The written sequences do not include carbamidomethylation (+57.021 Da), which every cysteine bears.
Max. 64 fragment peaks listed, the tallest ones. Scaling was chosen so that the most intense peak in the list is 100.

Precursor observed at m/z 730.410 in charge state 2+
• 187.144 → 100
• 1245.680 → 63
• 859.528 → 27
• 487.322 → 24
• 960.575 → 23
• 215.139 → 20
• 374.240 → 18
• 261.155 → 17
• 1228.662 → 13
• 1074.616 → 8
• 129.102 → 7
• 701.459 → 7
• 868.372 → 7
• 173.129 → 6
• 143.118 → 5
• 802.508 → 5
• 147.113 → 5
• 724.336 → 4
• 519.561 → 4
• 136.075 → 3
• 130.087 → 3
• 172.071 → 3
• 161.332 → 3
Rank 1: TIGNNTGTTILLNK (secure, 99%)
Modifications: none | Elemental formula: C62H110N18O22 | Theoretical neutral mass: 1458.8042 Da | Order not shown by the fragments: T1-I2, G3-N4, T9-I10
Matched peaks:
129.102  y1-H2O
130.087  y1-NH3
147.113  y1
172.071  internal GN
187.144  a2
215.139  b2
261.155  y2
374.240  y3
487.322  y4
701.459  y6
802.508  y7
859.528  y8
960.575  y9
1074.616  y10
1228.662  y12-NH3
1245.680  y12

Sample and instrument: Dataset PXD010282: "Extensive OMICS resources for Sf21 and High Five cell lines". Species in the dataset: Spodoptera frugiperda and Trichoplusia ni. Digestion enzyme: trypsin. Fragments with a clear isotope pattern were recalculated as singly charged ions.